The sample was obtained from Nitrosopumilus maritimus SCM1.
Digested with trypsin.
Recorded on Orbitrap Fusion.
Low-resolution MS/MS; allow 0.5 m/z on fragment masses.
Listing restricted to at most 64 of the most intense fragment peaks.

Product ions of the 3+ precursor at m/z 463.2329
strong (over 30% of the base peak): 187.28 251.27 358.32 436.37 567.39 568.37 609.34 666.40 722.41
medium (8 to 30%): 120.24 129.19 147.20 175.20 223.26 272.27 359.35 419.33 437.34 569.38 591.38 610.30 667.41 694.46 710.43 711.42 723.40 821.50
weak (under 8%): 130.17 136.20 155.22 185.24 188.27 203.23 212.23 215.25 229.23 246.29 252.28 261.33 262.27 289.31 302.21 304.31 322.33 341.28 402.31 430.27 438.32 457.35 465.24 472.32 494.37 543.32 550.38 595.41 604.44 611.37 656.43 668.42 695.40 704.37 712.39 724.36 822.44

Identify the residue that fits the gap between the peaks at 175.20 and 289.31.
Peak-to-peak difference 114.11; matches asparagine (N), residue mass 114.04.

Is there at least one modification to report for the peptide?
No, nothing to report.

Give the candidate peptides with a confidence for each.
HLADGDIVMFNR (near certain, 99%)

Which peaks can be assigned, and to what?
120.24  Imm-F
175.20  y1
223.26  a2
251.27  b2
272.27  y2-NH3
289.31  y2
304.31  b3-H2O
322.33  b3
419.33  b4-H2O or y3-NH3
436.37  y3
494.37  b5
567.39  y4
568.37  y4 iso1
591.38  b6-H2O
609.34  b6
610.30  b6 iso1
666.40  y5
667.41  y5 iso1
704.37  b7-H2O
722.41  b7
723.40  b7 iso1
821.50  b8
822.44  b8 iso1

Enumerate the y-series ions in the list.
y1, y2, y3, y4 and y5.

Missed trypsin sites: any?
No, none.